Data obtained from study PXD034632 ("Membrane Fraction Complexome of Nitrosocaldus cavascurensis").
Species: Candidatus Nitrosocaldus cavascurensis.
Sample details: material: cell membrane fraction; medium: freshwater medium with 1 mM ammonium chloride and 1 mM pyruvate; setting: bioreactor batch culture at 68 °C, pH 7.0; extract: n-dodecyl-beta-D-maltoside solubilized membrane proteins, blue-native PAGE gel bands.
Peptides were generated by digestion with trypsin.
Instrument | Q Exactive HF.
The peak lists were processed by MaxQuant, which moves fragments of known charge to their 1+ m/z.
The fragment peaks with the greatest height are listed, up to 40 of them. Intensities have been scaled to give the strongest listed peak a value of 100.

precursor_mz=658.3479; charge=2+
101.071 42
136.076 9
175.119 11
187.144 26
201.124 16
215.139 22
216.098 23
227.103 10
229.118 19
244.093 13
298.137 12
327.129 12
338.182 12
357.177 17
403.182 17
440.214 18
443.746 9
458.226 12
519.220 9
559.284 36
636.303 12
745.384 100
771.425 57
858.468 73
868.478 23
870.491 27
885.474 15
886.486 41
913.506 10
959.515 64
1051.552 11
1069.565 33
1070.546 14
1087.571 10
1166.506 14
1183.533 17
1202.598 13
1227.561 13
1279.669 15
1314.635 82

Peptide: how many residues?
12 residues.

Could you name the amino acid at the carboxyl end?
The residue is serine (S).

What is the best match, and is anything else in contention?
- LDQTLSVRPEAS [confident]

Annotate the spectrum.
403.182 (y4), 559.284 (y5), 745.384 (y7), 858.468 (y8), 959.515 (y9), 1087.571 (y10), 1202.598 (y11), 229.118 (b2), 357.177 (b3), 458.226 (b4), 913.506 (b8), 1069.565 (y10-H2O), 1070.546 (y10-NH3), 440.214 (b4-H2O), 201.124 (a2), 187.144 (int. TL-CO), 215.139 (int. TL), 216.098 (int. DQ-CO), 227.103 (int. PE), 244.093 (int. DQ), 298.137 (int. PEA), 101.071 (Q immonium)

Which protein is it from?
Putative Surface associated S-layer protein (NCAV_0187, A0A2K5AP30), residues 556 to 567.

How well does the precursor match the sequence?
Calculation gives m/z 658.3462, hence an error of +2.5 ppm.

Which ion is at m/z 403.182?
The peak at m/z 403.182 belongs to y4, i.e. the last 4 residues (PEAS), charge 1+.